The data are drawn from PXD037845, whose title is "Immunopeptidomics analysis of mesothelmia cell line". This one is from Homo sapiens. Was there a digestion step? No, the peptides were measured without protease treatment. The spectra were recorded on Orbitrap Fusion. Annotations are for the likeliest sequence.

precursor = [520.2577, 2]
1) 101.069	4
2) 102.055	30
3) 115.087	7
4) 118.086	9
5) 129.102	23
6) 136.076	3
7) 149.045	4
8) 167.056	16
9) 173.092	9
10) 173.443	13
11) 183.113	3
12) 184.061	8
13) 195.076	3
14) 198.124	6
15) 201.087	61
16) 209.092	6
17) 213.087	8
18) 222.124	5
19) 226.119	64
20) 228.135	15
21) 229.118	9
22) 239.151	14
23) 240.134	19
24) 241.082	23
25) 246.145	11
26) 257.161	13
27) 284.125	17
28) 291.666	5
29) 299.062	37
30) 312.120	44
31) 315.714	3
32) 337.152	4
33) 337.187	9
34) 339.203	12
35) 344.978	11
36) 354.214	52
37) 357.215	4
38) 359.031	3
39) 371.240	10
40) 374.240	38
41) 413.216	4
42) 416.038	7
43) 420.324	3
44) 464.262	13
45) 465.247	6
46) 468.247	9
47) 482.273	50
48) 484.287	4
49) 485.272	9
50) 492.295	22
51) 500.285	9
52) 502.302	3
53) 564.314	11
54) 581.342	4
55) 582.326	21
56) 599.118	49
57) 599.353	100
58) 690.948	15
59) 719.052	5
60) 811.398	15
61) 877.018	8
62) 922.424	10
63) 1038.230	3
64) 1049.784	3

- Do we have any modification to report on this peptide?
  Yes, the peptide carries cyclisation to pyroglutamate on the N-terminus.

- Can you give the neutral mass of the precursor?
  By the relation M = (m/z − 1.00728) × 2, M is 1038.501 Da.

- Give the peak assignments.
  599.353 -> y5, 354.214 -> int. PQK, 482.273 -> int. PQKQ, 312.120 -> b3, 374.240 -> y3, 102.055 -> immonium E, 241.082 -> b2, 582.326 -> y5-NH3, 284.125 -> a3, 228.135 -> y2-H2O, 246.145 -> y2, 922.424 -> b8, 485.272 -> y4-NH3, 229.118 -> y2-NH3, 118.086 -> y1, 213.087 -> a2, 291.666 -> y5-NH3++, 357.215 -> y3-NH3, 484.287 -> y4-H2O, 502.302 -> y4

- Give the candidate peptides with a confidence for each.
  (-17.03)-QEAEPQKQV
How sure: firm

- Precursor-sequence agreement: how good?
  The computed m/z is 520.2564; the error is therefore +2.6 ppm.

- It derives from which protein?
  Cip1-interacting zinc finger protein (CIZ1, Q9ULV3), residues 367 to 375.

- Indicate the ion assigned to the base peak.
  The peak at m/z 599.353 is the ion y5, which here means the last 5 residues (PQKQV), charge 1+.

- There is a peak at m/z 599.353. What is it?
  Identity of m/z 599.353: y5 - the last 5 residues (PQKQV), charge 1+.